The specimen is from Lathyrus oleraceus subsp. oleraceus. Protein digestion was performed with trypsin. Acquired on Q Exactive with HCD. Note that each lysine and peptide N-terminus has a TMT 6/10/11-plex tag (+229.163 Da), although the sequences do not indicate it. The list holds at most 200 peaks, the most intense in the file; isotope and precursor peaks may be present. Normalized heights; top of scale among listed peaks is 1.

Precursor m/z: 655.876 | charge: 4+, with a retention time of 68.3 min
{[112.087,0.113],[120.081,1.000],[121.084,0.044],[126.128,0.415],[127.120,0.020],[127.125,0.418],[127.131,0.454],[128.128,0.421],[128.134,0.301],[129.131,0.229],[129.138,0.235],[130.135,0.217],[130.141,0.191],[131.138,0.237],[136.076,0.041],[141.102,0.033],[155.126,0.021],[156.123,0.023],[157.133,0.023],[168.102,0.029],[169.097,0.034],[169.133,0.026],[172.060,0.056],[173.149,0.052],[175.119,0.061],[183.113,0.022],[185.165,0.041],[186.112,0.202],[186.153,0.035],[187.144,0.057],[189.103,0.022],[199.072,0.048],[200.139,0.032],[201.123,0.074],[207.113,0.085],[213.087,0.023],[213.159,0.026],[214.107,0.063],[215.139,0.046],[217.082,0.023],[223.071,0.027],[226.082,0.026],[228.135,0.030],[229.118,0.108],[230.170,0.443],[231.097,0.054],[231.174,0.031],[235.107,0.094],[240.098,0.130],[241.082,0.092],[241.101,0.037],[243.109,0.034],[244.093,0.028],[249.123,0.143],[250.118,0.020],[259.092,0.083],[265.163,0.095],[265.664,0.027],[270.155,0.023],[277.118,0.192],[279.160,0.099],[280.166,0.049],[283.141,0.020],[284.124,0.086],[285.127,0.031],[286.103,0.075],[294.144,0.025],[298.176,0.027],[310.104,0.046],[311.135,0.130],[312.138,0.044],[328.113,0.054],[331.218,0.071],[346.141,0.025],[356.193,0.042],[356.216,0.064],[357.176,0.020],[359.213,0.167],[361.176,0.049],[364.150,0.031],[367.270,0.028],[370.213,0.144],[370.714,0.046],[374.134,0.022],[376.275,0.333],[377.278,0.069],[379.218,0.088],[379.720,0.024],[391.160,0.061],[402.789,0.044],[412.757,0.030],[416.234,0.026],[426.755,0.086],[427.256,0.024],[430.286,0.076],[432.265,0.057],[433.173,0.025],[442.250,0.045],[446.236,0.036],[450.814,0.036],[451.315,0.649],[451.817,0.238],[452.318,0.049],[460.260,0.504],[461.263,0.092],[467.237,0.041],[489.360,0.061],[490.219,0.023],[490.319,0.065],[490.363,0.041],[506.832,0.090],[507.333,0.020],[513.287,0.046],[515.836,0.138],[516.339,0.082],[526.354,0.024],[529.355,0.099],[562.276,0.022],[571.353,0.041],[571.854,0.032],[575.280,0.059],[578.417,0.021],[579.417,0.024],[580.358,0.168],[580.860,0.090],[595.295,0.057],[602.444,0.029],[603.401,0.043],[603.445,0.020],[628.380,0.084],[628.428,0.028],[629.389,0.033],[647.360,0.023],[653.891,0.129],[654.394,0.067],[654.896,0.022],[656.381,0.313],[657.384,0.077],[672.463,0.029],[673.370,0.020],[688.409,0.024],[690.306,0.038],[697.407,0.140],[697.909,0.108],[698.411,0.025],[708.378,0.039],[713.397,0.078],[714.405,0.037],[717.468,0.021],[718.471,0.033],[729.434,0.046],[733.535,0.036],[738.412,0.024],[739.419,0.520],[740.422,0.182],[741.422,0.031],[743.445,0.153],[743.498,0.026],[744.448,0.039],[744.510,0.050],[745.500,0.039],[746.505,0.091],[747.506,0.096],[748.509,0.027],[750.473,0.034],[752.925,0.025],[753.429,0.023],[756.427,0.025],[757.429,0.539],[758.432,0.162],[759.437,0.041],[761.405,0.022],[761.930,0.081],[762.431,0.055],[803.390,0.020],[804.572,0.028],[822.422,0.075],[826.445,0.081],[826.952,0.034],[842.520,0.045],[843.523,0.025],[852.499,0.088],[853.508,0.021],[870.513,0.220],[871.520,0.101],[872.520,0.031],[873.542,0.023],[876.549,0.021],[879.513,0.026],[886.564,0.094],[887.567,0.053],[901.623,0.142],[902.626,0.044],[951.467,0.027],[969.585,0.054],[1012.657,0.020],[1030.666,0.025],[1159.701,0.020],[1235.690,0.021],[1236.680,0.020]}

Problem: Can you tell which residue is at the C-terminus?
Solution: That is lysine (K).

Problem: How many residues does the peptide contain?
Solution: 17 residues in total.

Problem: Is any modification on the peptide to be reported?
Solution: No modification to report.

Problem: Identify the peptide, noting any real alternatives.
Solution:
1. ETPVTLVEESFEEPAKK 99%

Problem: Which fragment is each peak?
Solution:
376.28 → y1
733.54 → y2
367.27 → y2++
804.57 → y3
402.79 → y3++
901.62 → y4
451.32 → y4++
1030.67 → y5
515.84 → y5++
1159.70 → y6
580.36 → y6++
653.89 → y7++
697.41 → y8++
761.93 → y9++
826.45 → y10++
359.21 → b1
460.26 → b2
757.43 → b5
870.51 → b6
969.59 → b7
1012.66 → y5-H2O
506.83 → y5-H2O++
571.35 → y6-H2O++
688.41 → y8-H2O++
752.93 → y9-H2O++
442.25 → b2-H2O
739.42 → b5-H2O
852.50 → b6-H2O
331.22 → a1
432.27 → a2
729.43 → a5
842.52 → a6
141.10 → int. PA-CO
169.10 → int. PA
183.11 → int. VT-H2O
185.17 → int. LV-CO
187.14 → int. TL-CO
199.07 → int. ES-H2O
201.12 → int. VT
207.11 → int. SF-CO
213.16 → int. LV
215.14 → int. TL
217.08 → int. ES
229.12 → int. VE
231.10 → int. EE-CO
235.11 → int. SF
241.08 → int. EE-H2O
249.12 → int. FE-CO
259.09 → int. EE
277.12 → int. FE
280.17 → int. TPV-H2O
298.18 → int. TPV
346.14 → int. ESF-H2O
364.15 → int. ESF
526.35 → int. PAK
120.08 → imm F
230.17 → intact tag
126.13 → tag reporter
127.12 → tag reporter
127.13 → tag reporter
127.13 → tag reporter
128.13 → tag reporter
128.13 → tag reporter
129.13 → tag reporter
129.14 → tag reporter
130.14 → tag reporter
130.14 → tag reporter
131.14 → tag reporter
121.08 → imm F isotope
231.17 → intact tag isotope
377.28 → y1 isotope
451.82 → y4++ isotope
452.32 → y4++ 2nd isotope
461.26 → b2 isotope
507.33 → y5-H2O++ isotope
516.34 → y5++ isotope
571.85 → y6-H2O++ isotope
580.86 → y6++ isotope
654.39 → y7++ isotope
654.90 → y7++ 2nd isotope
697.91 → y8++ isotope
698.41 → y8++ 2nd isotope
740.42 → b5-H2O isotope
741.42 → b5-H2O 2nd isotope
753.43 → y9-H2O++ isotope
758.43 → b5 isotope
759.44 → b5 2nd isotope
762.43 → y9++ isotope
826.95 → y10++ isotope
843.52 → a6 isotope
853.51 → b6-H2O isotope
871.52 → b6 isotope
872.52 → b6 2nd isotope
902.63 → y4 isotope

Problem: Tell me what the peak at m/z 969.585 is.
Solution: m/z 969.585 is identified as b7, representing the first 7 residues (ETPVTLV), charge 1+.

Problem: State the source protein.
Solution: G3BP-like protein (KIW84_031958, A0A9D5AY48, Pisum sativum), residues 229 to 245.